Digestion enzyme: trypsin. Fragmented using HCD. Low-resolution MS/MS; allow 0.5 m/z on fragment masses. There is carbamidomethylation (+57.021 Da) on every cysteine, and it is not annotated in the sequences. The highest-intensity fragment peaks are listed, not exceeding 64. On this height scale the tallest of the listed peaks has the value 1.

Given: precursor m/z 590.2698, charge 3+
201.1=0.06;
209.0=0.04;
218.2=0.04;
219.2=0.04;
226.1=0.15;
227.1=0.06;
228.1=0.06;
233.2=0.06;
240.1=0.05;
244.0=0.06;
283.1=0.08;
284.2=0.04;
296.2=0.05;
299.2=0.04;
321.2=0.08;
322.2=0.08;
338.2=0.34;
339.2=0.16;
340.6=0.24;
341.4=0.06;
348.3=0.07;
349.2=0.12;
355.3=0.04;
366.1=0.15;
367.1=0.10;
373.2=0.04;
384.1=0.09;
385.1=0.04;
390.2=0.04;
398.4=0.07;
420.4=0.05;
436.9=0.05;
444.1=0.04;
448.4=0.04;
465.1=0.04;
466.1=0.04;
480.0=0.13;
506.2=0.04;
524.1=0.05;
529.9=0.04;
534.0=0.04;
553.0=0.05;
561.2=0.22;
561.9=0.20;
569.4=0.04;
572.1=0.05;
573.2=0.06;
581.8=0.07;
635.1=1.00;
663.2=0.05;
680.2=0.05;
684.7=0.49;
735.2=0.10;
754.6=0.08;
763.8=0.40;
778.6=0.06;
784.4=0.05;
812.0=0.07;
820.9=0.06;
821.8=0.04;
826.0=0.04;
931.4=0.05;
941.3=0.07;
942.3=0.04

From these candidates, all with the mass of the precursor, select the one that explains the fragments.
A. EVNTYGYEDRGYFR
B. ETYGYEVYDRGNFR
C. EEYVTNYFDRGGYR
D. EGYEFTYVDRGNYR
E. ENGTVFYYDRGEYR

E, i.e. ENGTVFYYDRGEYR. Counting the matched b and y ions gives 7 for A, 3 for B, 3 for C, 4 for D and 13 for E.

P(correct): 99%
Peak identities:
b2-H2O 226.1
b2 244.0
b3-H2O 283.1
y2 338.2
y5++ 340.6
b4-H2O 384.1
y7++ 480.0
y4-H2O 506.2
y4 524.1
y8++ 561.2
y9++ 635.1
y5 680.2
y10++ 684.7
y11++ 735.2
y12-H2O++ 754.6
y12++ 763.8